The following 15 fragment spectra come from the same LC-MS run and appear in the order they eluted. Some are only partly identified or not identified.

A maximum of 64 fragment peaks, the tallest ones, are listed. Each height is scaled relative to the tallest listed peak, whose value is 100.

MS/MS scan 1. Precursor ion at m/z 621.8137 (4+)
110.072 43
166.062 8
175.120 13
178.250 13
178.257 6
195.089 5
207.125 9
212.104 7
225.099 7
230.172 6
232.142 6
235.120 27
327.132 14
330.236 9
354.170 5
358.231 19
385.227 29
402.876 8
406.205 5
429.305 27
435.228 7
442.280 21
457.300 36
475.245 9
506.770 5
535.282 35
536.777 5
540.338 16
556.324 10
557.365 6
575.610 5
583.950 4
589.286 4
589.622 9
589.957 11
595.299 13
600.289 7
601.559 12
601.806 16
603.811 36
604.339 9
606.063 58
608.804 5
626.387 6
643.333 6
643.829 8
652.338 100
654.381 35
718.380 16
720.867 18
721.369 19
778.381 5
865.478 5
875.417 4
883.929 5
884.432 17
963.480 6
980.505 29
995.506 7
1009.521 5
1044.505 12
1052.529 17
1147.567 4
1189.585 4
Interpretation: (+229.16)-GAVM(+15.99)NPNDHPHGGGEGRNPIGR
Probability correct: 0.99
Runners-up: none
Chemical formula: C99[13C]4H163N36[15N]O33S; Backbone bonds with an ion: 15 of 21; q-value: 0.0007; Protein match: Large ribosomal subunit protein uL2 (rplB, B8G1W9); Order not shown by the fragments: G1-A2, P6-N7, G13-E15, G16-R17, P19-I20
Fragment assignments: {"175.120": "y1", "232.142": "y2", "442.280": "y4", "556.324": "y5", "385.227": "y7^2", "506.770": "y10^2", "535.282": "y11^2", "603.811": "y12^2", "402.876": "y12^3", "652.338": "y13^2", "435.228": "y13^3", "720.867": "y14^2", "778.381": "y15^2", "883.929": "y17^2", "589.622": "y17^3", "358.231": "b2", "457.300": "b3", "604.339": "b4", "718.380": "b5", "1044.505": "b8", "995.506": "y10-NH3", "1052.529": "y11-NH3", "1189.585": "y12-NH3", "595.299": "y12-NH3^2", "643.333": "y13-H2O^2", "643.829": "y13-NH3^2", "875.417": "y17-NH3^2", "540.338": "b4-CH4SO", "654.381": "b5-CH4SO", "865.478": "b7-CH4SO", "980.505": "b8-CH4SO", "330.236": "a2", "429.305": "a3", "195.089": "int HG", "207.125": "int HP-CO", "212.104": "int NP", "235.120": "int HP", "327.132": "int PND", "110.072": "imm. H", "230.172": "intact tag", "589.957": "y17^3 13C", "721.369": "y14^2 13C"}

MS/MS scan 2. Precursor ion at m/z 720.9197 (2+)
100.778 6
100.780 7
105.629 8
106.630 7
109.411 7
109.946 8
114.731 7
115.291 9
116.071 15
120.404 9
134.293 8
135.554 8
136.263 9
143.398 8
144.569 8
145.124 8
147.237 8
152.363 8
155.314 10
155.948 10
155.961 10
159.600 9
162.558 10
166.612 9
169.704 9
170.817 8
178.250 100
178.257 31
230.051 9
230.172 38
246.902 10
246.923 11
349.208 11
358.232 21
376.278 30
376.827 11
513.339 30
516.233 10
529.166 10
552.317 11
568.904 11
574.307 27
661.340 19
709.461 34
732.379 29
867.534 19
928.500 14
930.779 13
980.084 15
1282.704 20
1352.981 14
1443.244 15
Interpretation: (+229.16)-QTDSAPVHK(+229.16)
Probability correct: 0.99
Runners-up: none
Chemical formula: C57[13C]8H107N15[15N]2O19; Backbone bonds with an ion: 6 of 8; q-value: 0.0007; Protein match: ATP-dependent zinc metalloprotease FtsH (ftsH, B8G231); Order not shown by the fragments: T2-D3, P6-V7
Fragment assignments: {"376.278": "y1", "513.339": "y2", "709.461": "y4", "867.534": "y6", "358.232": "b1", "574.307": "b3", "661.340": "b4", "732.379": "b5", "928.500": "b7", "230.172": "intact tag"}

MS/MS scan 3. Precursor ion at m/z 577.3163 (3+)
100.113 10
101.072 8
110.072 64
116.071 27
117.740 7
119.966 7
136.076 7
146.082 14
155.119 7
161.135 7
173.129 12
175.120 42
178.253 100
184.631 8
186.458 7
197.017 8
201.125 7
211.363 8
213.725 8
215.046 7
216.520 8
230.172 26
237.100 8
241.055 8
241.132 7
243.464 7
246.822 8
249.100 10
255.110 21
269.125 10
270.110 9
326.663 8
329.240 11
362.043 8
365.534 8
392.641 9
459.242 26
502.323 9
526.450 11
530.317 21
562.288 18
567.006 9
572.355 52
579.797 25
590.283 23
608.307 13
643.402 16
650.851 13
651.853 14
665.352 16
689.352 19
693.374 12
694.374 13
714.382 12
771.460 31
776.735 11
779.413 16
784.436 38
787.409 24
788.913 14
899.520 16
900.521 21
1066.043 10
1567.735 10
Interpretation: (+229.16)-DNMVTRPDGLVQR
Probability correct: 0.99
Runners-up: none
Chemical formula: C69[13C]4H125N22[15N]O23S; Backbone bonds with an ion: 9 of 12; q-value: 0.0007; Protein match: Protein translocase subunit SecA (secA, Q24MT3); Order not shown by the fragments: T5-R6, P7-D8, L10-V11
Fragment assignments: {"175.120": "y1", "572.355": "y5", "784.436": "y7", "693.374": "y12^2", "459.242": "b2", "590.283": "b3", "689.352": "b4", "579.797": "b8^2", "608.307": "b9^2", "714.382": "b11^2", "562.288": "a3", "270.110": "int PDG", "101.072": "imm. Q", "230.172": "intact tag"}

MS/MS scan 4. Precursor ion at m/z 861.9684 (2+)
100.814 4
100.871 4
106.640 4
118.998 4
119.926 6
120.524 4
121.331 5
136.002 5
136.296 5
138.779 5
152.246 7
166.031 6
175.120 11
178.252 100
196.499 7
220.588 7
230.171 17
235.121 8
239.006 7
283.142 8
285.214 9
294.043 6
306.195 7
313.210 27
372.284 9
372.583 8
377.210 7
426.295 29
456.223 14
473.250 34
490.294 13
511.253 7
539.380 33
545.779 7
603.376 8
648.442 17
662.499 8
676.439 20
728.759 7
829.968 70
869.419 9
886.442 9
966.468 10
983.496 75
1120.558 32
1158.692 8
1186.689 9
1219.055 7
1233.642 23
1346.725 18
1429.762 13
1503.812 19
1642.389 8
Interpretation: (+229.16)-M(+15.99)IIHPGQVEPSNR
Probability correct: 0.99
Runners-up: none
Chemical formula: C71[13C]4H124N21[15N]O22S; Backbone bonds with an ion: 7 of 12; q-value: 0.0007; Protein match: Citryl-CoA lyase (Dhaf_3086, B8G048); Order not shown by the fragments: G6-E9, P10-N12
Fragment assignments: {"175.120": "y1", "473.250": "y4", "886.442": "y8", "983.496": "y9", "1120.558": "y10", "1233.642": "y11", "1346.725": "y12", "377.210": "b1", "490.294": "b2", "603.376": "b3", "456.223": "y4-NH3", "869.419": "y8-NH3", "966.468": "y9-NH3", "426.295": "b2-CH4SO", "539.380": "b3-CH4SO", "676.439": "b4-CH4SO", "1186.689": "b9-CH4SO", "829.968": "prec-CH4SO^2", "283.142": "int PGQ", "511.253": "int PGQVE", "230.171": "intact tag"}

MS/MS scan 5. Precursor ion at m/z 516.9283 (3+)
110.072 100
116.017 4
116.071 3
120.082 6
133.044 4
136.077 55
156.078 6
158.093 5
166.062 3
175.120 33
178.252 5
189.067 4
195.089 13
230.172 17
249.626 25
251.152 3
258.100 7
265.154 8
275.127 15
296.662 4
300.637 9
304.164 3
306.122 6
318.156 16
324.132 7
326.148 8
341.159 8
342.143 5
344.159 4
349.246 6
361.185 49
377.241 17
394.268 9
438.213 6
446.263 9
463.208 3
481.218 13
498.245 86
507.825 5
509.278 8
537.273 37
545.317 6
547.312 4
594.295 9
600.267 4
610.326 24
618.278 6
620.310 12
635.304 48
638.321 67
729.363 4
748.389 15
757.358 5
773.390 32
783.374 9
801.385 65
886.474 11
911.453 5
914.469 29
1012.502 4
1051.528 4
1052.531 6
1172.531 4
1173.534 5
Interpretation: (+229.16)-FC(+57.02)TYLHHGER
Probability correct: 0.99
Runners-up: none
Chemical formula: C66[13C]4H102N19[15N]O18S; Backbone bonds with an ion: 9 of 9; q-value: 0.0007; Protein match: NAD-dependent glycerol-3-phosphate dehydrogenase domain protein (Dhaf_0154, B8FZD9); Order not shown by the fragments: none
Fragment assignments: {"175.120": "y1", "304.164": "y2", "361.185": "y3", "498.245": "y4", "249.626": "y4^2", "635.304": "y5", "318.156": "y5^2", "748.389": "y6", "911.453": "y7", "1012.502": "y8", "1172.531": "y9", "377.241": "b1", "537.273": "b2", "638.321": "b3", "801.385": "b4", "914.469": "b5", "1051.528": "b6", "158.093": "y1-NH3", "344.159": "y3-NH3", "481.218": "y4-NH3", "618.278": "y5-NH3", "620.310": "b3-H2O", "783.374": "b4-H2O", "349.246": "a1", "509.278": "a2", "610.326": "a3", "773.390": "a4", "886.474": "a5", "195.089": "int HG", "251.152": "int LH", "275.127": "int HH", "306.122": "int HGE-H2O", "324.132": "int HGE", "110.072": "imm. H", "120.082": "imm. F", "133.044": "imm. C(cam)", "136.077": "imm. Y", "230.172": "intact tag", "1173.534": "y9 13C"}

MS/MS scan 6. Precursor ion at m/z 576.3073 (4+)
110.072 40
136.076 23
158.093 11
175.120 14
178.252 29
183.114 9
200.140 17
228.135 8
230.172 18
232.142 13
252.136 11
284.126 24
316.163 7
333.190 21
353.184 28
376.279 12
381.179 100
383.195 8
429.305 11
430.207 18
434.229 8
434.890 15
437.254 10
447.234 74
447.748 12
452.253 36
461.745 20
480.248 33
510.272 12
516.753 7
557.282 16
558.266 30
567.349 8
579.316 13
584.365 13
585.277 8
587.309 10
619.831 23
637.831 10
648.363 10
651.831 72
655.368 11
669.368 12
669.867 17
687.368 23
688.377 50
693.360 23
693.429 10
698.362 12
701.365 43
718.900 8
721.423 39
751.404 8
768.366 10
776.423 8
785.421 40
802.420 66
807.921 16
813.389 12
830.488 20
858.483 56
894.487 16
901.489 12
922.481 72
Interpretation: (+229.16)-GM(+15.99)ITHHPPGEVVNLQNTGR
Probability correct: 0.99
Runners-up: none
Chemical formula: C95[13C]4H161N30[15N]O30S; Backbone bonds with an ion: 14 of 18; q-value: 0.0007; Protein match: Secreted protein (Dhaf_3465, B8FQ22); Order not shown by the fragments: G1-M2, I3-T4, P8-G9, L14-Q15
Fragment assignments: {"175.120": "y1", "232.142": "y2", "333.190": "y3", "447.234": "y4", "688.377": "y6", "802.420": "y7", "901.489": "y8", "434.229": "b2", "648.363": "b4", "785.421": "b5", "922.481": "b6", "461.745": "b6^2", "510.272": "b7^2", "587.309": "b9^2", "651.831": "b10^2", "434.890": "b10^3", "701.365": "b11^2", "807.921": "b13^2", "158.093": "y1-NH3", "316.163": "y3-NH3", "430.207": "y4-NH3", "557.282": "y5-H2O", "558.266": "y5-NH3", "584.365": "b4-CH4SO", "721.423": "b5-CH4SO", "858.483": "b6-CH4SO", "894.487": "a6", "200.140": "int NL-CO", "228.135": "int NL", "252.136": "int PPG", "284.126": "int PGE", "381.179": "int PPGE", "383.195": "int PGEV", "480.248": "int PPGEV", "579.316": "int PPGEVV", "110.072": "imm. H", "230.172": "intact tag"}

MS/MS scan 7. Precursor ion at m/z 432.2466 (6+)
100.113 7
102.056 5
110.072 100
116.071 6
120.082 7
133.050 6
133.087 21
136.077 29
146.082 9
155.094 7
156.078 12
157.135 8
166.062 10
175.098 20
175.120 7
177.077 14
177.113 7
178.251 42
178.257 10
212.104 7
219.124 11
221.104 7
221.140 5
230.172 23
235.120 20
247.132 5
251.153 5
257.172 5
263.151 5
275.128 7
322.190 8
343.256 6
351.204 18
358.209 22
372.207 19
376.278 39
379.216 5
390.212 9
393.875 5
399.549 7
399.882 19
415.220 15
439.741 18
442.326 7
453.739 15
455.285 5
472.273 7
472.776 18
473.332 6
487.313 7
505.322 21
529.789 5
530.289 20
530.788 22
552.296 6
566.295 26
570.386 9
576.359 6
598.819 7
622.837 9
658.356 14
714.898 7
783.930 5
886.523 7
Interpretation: (+229.16)-RDQNYPGAIAIHHPNVAEK(+229.16)
Probability correct: 0.90
Runners-up: none
Chemical formula: C109[13C]8H184N32[15N]2O32; Backbone bonds with an ion: 11 of 18; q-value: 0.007; Protein match: Protease 1 (P15636); Order not shown by the fragments: R1-D2, Q3-N4, P6-A8, P14-V16
Fragment assignments: {"376.278": "y1", "505.322": "y2", "576.359": "y3", "886.523": "y6", "251.153": "b2^2", "372.207": "b4^2", "453.739": "b5^2", "566.295": "b8^2", "622.837": "b9^2", "658.356": "b10^2", "714.898": "b11^2", "487.313": "y2-H2O", "322.190": "int AIH", "102.056": "imm. E", "110.072": "imm. H", "136.077": "imm. Y", "230.172": "intact tag"}

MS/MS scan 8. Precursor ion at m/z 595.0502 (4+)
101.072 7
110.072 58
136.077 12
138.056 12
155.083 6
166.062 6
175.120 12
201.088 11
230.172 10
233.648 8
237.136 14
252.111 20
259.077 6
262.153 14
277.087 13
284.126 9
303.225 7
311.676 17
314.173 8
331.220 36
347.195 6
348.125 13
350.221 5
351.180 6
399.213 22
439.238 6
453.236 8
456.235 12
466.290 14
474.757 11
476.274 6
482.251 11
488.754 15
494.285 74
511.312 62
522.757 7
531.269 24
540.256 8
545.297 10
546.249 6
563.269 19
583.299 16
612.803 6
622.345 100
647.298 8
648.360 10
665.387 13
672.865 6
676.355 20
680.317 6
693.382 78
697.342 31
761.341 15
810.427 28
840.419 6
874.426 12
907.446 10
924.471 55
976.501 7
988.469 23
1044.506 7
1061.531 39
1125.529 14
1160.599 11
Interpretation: (+229.16)-TYQAM(+15.99)EALVHNLNTM(+15.99)HSR
Probability correct: 0.99
Runners-up: none
Chemical formula: C97[13C]4H162N29[15N]O32S2; Backbone bonds with an ion: 15 of 17; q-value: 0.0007; Protein match: Anaerobic ribonucleoside-triphosphate reductase (Dhaf_0351, B8G1P5); Order not shown by the fragments: E6-L8
Fragment assignments: {"175.120": "y1", "262.153": "y2", "399.213": "y3", "546.249": "y4", "647.298": "y5", "761.341": "y6", "874.426": "y7", "988.469": "y8", "1125.529": "y9", "563.269": "y9^2", "612.803": "y10^2", "331.220": "b1", "494.285": "b2", "622.345": "b3", "693.382": "b4", "840.419": "b5", "482.251": "y4-CH4SO", "583.299": "y5-CH4SO", "697.342": "y6-CH4SO", "810.427": "y7-CH4SO", "924.471": "y8-CH4SO", "1061.531": "y9-CH4SO", "531.269": "y9-CH4SO^2", "1160.599": "y10-CH4SO", "476.274": "b2-H2O", "676.355": "b4-NH3", "976.501": "b7-CH4SO", "303.225": "a1", "466.290": "a2", "665.387": "a4", "201.088": "int EA", "237.136": "int VH", "252.111": "int HN", "259.077": "int M(+15.99)E-H2O", "277.087": "int M(+15.99)E", "314.173": "int EAL", "348.125": "int AM(+15.99)E", "350.221": "int LVH", "351.180": "int VHN", "101.072": "imm. Q", "110.072": "imm. H", "136.077": "imm. Y", "230.172": "intact tag"}

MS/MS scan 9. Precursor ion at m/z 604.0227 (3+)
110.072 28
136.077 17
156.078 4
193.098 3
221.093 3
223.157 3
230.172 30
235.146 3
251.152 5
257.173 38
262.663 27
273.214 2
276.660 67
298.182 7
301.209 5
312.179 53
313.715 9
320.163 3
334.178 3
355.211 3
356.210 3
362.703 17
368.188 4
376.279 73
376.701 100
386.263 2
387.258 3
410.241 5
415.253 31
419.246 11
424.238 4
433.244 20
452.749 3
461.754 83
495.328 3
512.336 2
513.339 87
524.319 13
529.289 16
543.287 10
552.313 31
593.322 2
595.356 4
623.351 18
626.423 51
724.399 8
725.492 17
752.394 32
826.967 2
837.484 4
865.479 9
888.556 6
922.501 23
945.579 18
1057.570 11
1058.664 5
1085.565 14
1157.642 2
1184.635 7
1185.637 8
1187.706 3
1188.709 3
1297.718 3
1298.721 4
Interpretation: (+229.16)-ANHAEIGYVLHK(+229.16)
Probability correct: 0.99
Runners-up: none
Chemical formula: C77[13C]8H134N20[15N]2O21; Backbone bonds with an ion: 11 of 11; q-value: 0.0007; Protein match: GCN5-related N-acetyltransferase (Dhaf_2123, B8FS21); Order not shown by the fragments: none
Fragment assignments: {"376.279": "y1", "513.339": "y2", "257.173": "y2^2", "626.423": "y3", "313.715": "y3^2", "725.492": "y4", "888.556": "y5", "945.579": "y6", "1058.664": "y7", "1187.706": "y8", "301.209": "b1", "415.253": "b2", "552.313": "b3", "276.660": "b3^2", "623.351": "b4", "312.179": "b4^2", "752.394": "b5", "376.701": "b5^2", "865.479": "b6", "433.244": "b6^2", "922.501": "b7", "461.754": "b7^2", "1085.565": "b8", "543.287": "b8^2", "1184.635": "b9", "1297.718": "b10", "495.328": "y2-H2O", "368.188": "b5-NH3^2", "424.238": "b6-H2O^2", "452.749": "b7-H2O^2", "273.214": "a1", "387.258": "a2", "524.319": "a3", "595.356": "a4", "724.399": "a5", "837.484": "a6", "1057.570": "a8", "193.098": "int GY-CO", "221.093": "int GY", "223.157": "int LH-CO", "251.152": "int LH", "320.163": "int GYV", "334.178": "int IGY", "110.072": "imm. H", "136.077": "imm. Y", "230.172": "intact tag", "1185.637": "b9 13C", "1188.709": "y8 13C", "1298.721": "b10 13C"}

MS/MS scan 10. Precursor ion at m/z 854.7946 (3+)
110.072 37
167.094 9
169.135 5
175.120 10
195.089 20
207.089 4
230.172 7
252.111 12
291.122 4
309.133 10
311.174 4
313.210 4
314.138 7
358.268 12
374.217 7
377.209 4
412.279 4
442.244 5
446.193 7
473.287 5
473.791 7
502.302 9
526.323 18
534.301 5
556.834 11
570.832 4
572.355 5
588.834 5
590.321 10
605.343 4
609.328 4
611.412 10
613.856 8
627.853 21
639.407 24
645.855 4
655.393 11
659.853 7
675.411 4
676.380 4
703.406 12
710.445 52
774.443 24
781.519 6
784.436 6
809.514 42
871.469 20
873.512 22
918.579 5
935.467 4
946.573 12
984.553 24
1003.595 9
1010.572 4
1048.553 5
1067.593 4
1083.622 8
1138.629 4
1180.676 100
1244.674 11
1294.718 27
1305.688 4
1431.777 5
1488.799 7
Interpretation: (+229.16)-M(+15.99)VNIAVHGHNPVLSEM(+15.99)VVGAAR
Probability correct: 0.99
Runners-up: none
Chemical formula: C107[13C]4H185N32[15N]O32S2; Backbone bonds with an ion: 14 of 21; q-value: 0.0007; Protein match: Carbon monoxide dehydrogenase (Dhaf_2798, B8FXA3); Order not shown by the fragments: V2-N3, H9-N10, P11-V12, S14-M16, G19-A21
Fragment assignments: {"175.120": "y1", "374.217": "y4", "473.287": "y5", "572.355": "y6", "935.467": "y9", "1048.553": "y10", "1244.674": "y12", "377.209": "b1", "590.321": "b3", "703.406": "b4", "774.443": "b5", "873.512": "b6", "1010.572": "b7", "1067.593": "b8", "534.301": "b8^2", "659.853": "b10^2", "655.393": "y7-CH4SO", "784.436": "y8-CH4SO", "871.469": "y9-CH4SO", "984.553": "y10-CH4SO", "1083.622": "y11-CH4SO", "1180.676": "y12-CH4SO", "1294.718": "y13-CH4SO", "1431.777": "y14-CH4SO", "1488.799": "y15-CH4SO", "412.279": "b2-CH4SO", "526.323": "b3-CH4SO", "639.407": "b4-CH4SO", "710.445": "b5-CH4SO", "809.514": "b6-CH4SO", "946.573": "b7-CH4SO", "1003.595": "b8-CH4SO", "675.411": "a4", "309.133": "int GHN", "311.174": "int NPV", "446.193": "int HGHN", "110.072": "imm. H", "230.172": "intact tag"}

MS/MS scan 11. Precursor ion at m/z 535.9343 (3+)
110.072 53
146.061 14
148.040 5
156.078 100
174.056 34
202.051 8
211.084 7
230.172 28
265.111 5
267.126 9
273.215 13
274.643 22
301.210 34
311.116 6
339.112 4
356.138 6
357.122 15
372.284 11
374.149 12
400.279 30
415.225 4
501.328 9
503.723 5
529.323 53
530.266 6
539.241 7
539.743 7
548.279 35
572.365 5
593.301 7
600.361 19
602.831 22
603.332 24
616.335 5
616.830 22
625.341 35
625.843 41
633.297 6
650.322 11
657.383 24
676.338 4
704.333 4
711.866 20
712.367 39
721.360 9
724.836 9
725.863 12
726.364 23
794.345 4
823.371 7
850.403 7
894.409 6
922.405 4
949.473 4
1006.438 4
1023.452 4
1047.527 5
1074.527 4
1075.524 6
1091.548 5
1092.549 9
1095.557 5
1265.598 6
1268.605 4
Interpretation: (+229.16)-IGESGYAYM(+15.99)VDR
Probability correct: 0.60
Runners-up: none
Fragment assignments: {"539.241": "y9^2", "400.279": "b2", "529.323": "b3", "372.284": "a2", "501.328": "a3", "530.266": "prec-NH3^3", "230.172": "intact tag", "539.743": "y9^2 13C"}

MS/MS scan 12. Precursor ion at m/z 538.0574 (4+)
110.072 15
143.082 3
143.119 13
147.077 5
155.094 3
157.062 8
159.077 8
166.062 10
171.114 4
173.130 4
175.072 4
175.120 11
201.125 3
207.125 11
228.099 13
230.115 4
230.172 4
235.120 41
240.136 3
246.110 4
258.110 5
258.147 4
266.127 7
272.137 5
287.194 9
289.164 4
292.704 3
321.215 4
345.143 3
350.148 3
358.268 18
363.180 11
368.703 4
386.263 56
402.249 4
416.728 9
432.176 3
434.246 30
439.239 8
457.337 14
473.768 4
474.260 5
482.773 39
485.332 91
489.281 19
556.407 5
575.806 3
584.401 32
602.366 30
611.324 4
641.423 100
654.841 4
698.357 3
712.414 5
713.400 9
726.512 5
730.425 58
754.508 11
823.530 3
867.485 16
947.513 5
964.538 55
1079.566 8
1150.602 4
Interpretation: (+229.16)-GVVVGLSSAADPHQLSLNR
Probability correct: 0.99
Runners-up: none
Chemical formula: C90[13C]4H158N27[15N]O29; Backbone bonds with an ion: 18 of 18; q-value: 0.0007; Protein match: Uncharacterized protein (Dhaf_4042, B8FT36); Order not shown by the fragments: none
Fragment assignments: {"175.120": "y1", "289.164": "y2", "402.249": "y3", "489.281": "y4", "602.366": "y5", "730.425": "y6", "867.485": "y7", "434.246": "y7^2", "964.538": "y8", "482.773": "y8^2", "1079.566": "y9", "1150.602": "y10", "575.806": "y10^2", "611.324": "y11^2", "654.841": "y12^2", "698.357": "y13^2", "287.194": "b1", "386.263": "b2", "485.332": "b3", "584.401": "b4", "641.423": "b5", "754.508": "b6", "272.137": "y2-NH3", "712.414": "y6-H2O", "713.400": "y6-NH3", "947.513": "y8-NH3", "473.768": "y8-H2O^2", "474.260": "y8-NH3^2", "823.530": "b7-H2O", "358.268": "a2", "457.337": "a3", "556.407": "a4", "726.512": "a6", "143.082": "int AA", "143.119": "int GL-CO", "147.077": "int SS-CO", "157.062": "int SS-H2O", "159.077": "int SA", "171.114": "int GL", "173.130": "int LS-CO", "175.072": "int SS", "201.125": "int LS", "207.125": "int PH-CO", "228.099": "int SSA-H2O", "230.115": "int SAA", "235.120": "int PH", "240.136": "int GLS-H2O", "246.110": "int SSA", "258.110": "int AAD", "258.147": "int GLS", "266.127": "int HQ", "345.143": "int SAAD", "350.148": "int DPH", "363.180": "int PHQ", "110.072": "imm. H", "230.172": "intact tag"}

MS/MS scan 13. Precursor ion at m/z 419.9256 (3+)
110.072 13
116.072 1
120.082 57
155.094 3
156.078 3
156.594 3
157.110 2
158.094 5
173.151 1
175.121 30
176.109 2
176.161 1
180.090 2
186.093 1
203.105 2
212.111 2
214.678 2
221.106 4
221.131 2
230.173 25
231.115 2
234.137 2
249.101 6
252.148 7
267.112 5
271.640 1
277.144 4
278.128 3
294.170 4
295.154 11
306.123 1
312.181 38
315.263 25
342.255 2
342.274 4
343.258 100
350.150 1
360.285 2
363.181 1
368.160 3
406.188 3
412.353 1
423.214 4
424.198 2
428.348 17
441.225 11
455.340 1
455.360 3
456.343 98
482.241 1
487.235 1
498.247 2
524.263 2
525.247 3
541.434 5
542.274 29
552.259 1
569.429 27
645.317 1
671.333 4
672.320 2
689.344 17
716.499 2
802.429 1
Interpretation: (+229.16)-LIIFTEHR
Probability correct: 0.99
Runners-up: none
Chemical formula: C56[13C]4H97N14[15N]O14; Backbone bonds with an ion: 7 of 7; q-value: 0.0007; Protein match: Helicase domain protein (Dhaf_0637, B8FV56); Order not shown by the fragments: none
Fragment assignments: {"175.121": "y1", "312.181": "y2", "156.594": "y2^2", "441.225": "y3", "542.274": "y4", "271.640": "y4^2", "689.344": "y5", "802.429": "y6", "343.258": "b1", "456.343": "b2", "569.429": "b3", "716.499": "b4", "157.110": "y1-H2O", "158.094": "y1-NH3", "294.170": "y2-H2O", "295.154": "y2-NH3", "423.214": "y3-H2O", "424.198": "y3-NH3", "212.111": "y3-H2O^2", "524.263": "y4-H2O", "525.247": "y4-NH3", "671.333": "y5-H2O", "672.320": "y5-NH3", "315.263": "a1", "428.348": "a2", "541.434": "a3", "249.101": "int EH-H2O", "267.112": "int EH", "350.150": "int TEH-H2O", "368.160": "int TEH", "110.072": "imm. H", "120.082": "imm. F", "230.173": "intact tag"}

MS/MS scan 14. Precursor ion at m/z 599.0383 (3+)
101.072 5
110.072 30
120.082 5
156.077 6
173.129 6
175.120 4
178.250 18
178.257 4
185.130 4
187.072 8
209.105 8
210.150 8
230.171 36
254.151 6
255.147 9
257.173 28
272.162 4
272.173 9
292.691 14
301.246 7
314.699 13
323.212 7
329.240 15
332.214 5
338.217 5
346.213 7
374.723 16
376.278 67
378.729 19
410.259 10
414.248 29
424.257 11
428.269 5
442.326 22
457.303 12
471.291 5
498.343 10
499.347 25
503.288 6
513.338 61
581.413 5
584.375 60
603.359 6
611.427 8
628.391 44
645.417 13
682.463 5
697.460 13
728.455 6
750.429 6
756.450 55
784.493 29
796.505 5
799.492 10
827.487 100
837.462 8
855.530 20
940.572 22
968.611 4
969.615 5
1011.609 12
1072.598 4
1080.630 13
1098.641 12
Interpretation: (+229.16)-VLGEQALASIAHK(+229.16)
Probability correct: 0.99
Runners-up: none
Chemical formula: C75[13C]8H141N19[15N]2O22; Backbone bonds with an ion: 12 of 12; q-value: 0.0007; Protein match: Tetraprenyl-beta-curcumene synthase (Dhaf_3343, B8G2L1); Order not shown by the fragments: none
Fragment assignments: {"376.278": "y1", "513.338": "y2", "257.173": "y2^2", "584.375": "y3", "292.691": "y3^2", "697.460": "y4", "784.493": "y5", "855.530": "y6", "428.269": "y6^2", "968.611": "y7", "329.240": "b1", "442.326": "b2", "499.347": "b3", "628.391": "b4", "756.450": "b5", "827.487": "b6", "940.572": "b7", "1011.609": "b8", "1098.641": "b9", "1080.630": "b9-H2O", "301.246": "a1", "728.455": "a5", "799.492": "a6", "185.130": "int AL", "187.072": "int GE", "209.105": "int AH", "254.151": "int LAS-H2O", "272.162": "int LAS", "101.072": "imm. Q", "110.072": "imm. H", "230.171": "intact tag", "969.615": "y7 13C"}

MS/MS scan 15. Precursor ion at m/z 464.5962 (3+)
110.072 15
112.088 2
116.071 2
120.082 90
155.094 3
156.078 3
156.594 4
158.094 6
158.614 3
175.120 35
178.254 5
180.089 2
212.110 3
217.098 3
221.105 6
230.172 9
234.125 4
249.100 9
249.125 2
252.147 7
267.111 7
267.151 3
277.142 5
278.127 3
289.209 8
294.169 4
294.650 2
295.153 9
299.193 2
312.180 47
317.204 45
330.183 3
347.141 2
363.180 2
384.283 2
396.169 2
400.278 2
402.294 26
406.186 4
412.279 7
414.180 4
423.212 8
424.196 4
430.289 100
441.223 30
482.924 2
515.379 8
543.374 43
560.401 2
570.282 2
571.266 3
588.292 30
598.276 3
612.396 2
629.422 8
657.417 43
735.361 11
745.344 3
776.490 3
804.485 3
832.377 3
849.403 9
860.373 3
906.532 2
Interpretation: (+229.16)-SLLNFFEHR
Probability correct: 0.99
Runners-up: none
Chemical formula: C62[13C]4H99N16[15N]O16; Backbone bonds with an ion: 8 of 8; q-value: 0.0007; Protein match: Flavin-dependent thymidylate synthase (thyX, B8G1U4); Order not shown by the fragments: none
Fragment assignments: {"175.120": "y1", "312.180": "y2", "156.594": "y2^2", "441.223": "y3", "588.292": "y4", "294.650": "y4^2", "735.361": "y5", "849.403": "y6", "317.204": "b1", "430.289": "b2", "543.374": "b3", "657.417": "b4", "804.485": "b5", "158.094": "y1-NH3", "294.169": "y2-H2O", "295.153": "y2-NH3", "423.212": "y3-H2O", "424.196": "y3-NH3", "212.110": "y3-H2O^2", "570.282": "y4-H2O", "571.266": "y4-NH3", "832.377": "y6-NH3", "412.279": "b2-H2O", "289.209": "a1", "402.294": "a2", "515.379": "a3", "629.422": "a4", "776.490": "a5", "249.100": "int EH-H2O", "267.111": "int EH", "396.169": "int FEH-H2O", "414.180": "int FEH", "110.072": "imm. H", "112.088": "imm. R-NH3", "120.082": "imm. F", "230.172": "intact tag"}

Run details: Sample: Desulfitobacterium hafniense DCB-2. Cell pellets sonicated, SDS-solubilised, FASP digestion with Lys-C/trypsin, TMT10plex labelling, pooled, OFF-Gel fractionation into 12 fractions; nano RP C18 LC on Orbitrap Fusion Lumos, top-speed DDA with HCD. Experimental condition: strain: DCB-2; material: cells; extract: OFF-Gel peptide fraction; fraction: 10. The proteins had been digested by trypsin. Run on Orbitrap Fusion Lumos, fragmented with HCD.